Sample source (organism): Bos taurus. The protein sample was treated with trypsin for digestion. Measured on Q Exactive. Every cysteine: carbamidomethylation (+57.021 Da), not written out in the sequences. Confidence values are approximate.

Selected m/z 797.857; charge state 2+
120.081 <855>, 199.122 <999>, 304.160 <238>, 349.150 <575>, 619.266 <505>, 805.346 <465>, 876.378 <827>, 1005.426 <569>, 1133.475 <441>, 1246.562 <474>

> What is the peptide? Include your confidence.
NSFLQEAWGEEER
Confidence: 0.99

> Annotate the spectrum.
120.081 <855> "Imm-F", 199.122 <999> "unknown", 304.160 <238> "y2", 349.150 <575> "b3", 619.266 <505> "y5", 805.346 <465> "y6", 876.378 <827> "y7", 1005.426 <569> "y8", 1133.475 <441> "y9", 1246.562 <474> "y10"

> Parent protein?
Galectin (LGALS8, A0A3Q1M2G9), residues 282 to 294.

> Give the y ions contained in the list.
y2, y5, y6, y7, y8, y9 and y10.